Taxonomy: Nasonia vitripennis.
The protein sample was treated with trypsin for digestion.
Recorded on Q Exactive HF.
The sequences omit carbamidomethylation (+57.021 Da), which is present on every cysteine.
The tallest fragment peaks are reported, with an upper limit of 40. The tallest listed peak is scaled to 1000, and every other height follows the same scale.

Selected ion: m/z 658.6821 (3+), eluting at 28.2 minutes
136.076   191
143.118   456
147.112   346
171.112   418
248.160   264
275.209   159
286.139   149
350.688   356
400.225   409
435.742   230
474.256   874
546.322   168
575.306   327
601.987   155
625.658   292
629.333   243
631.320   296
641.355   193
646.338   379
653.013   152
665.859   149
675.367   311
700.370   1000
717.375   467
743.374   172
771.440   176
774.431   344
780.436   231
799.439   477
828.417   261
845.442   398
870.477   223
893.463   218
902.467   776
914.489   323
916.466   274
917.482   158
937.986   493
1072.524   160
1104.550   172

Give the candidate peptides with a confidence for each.
ARGTATAAVASTAQAATPETK
Assignment confidence: 0.99

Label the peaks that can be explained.
143.118: internal AV-28, 147.112: y1, 171.112: internal AV, 248.160: y2, 350.688: b8(2+), 400.225: b9(2+), 435.742: b10(2+), 474.256: y4, 575.306: y5, 629.333: b7, 646.338: y6, 700.370: b8, 717.375: y7, 771.440: a9, 799.439: b9, 828.417: y8-17, 845.442: y8, 870.477: b10, 916.466: y9, 1104.550: y11

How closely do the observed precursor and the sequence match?
Theoretical m/z = 658.6799, thus error = +3.4 ppm.

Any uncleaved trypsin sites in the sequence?
1 found, after R2.

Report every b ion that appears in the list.
b7, b8, b9 and b10.

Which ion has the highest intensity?
Assignment for m/z 700.370: b8, i.e. the first 8 residues (ARGTATAA), charge 1+.